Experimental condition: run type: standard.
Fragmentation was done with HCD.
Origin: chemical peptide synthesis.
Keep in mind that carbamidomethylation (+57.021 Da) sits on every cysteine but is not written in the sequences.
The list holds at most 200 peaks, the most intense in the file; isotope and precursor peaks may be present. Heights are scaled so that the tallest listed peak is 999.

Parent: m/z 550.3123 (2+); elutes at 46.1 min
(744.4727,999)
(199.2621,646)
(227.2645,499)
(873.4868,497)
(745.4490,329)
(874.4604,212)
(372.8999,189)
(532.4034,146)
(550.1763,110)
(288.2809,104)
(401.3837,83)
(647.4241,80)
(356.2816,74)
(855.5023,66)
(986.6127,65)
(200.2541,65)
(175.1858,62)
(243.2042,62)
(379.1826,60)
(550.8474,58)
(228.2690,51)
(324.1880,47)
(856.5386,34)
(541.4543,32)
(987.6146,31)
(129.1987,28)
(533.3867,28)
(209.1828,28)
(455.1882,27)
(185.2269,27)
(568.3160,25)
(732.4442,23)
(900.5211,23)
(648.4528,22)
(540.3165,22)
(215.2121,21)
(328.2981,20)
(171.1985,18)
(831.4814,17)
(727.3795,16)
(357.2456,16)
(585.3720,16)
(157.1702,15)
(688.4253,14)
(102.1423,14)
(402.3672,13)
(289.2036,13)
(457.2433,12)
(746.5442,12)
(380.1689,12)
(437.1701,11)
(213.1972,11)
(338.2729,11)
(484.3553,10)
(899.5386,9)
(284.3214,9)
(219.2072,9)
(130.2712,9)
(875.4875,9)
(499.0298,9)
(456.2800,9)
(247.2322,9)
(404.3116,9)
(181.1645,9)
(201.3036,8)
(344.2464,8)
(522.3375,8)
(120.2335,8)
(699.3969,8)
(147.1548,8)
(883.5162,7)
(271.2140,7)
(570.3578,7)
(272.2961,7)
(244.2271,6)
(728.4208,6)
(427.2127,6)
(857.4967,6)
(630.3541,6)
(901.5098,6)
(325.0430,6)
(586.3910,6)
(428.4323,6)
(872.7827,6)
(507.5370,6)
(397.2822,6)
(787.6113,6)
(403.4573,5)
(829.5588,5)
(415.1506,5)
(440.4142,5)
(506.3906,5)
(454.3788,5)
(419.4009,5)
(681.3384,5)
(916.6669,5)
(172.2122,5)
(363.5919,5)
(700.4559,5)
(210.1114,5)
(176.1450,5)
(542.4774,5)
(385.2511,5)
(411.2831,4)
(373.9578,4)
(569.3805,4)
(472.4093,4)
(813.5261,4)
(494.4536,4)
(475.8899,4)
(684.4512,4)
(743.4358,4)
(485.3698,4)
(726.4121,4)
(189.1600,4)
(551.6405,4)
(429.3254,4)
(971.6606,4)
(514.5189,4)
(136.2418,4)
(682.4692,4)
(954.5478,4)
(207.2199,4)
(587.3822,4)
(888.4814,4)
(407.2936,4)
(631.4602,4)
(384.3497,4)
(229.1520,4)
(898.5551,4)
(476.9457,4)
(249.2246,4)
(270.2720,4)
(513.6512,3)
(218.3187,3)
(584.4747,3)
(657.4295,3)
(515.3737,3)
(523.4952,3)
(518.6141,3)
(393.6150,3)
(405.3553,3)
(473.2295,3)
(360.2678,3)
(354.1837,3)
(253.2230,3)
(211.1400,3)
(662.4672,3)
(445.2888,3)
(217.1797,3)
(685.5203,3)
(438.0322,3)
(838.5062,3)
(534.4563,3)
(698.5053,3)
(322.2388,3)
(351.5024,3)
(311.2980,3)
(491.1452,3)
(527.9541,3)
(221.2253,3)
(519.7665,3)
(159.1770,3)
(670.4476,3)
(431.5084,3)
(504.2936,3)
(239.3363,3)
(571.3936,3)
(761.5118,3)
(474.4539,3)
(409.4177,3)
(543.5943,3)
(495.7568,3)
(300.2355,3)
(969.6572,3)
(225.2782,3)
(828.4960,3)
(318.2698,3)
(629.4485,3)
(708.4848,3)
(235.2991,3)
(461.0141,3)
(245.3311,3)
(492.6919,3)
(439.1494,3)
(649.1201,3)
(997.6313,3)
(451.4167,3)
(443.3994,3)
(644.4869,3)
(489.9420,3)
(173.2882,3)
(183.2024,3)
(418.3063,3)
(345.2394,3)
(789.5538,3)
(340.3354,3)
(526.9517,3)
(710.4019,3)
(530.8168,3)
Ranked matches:
#1 LLEPDMILR (confidence 0.60)
Measured neutral mass: 1098.610 Da
Interpreted peaks: y6-NH3 = 727.3795, b6-H2O = 681.3384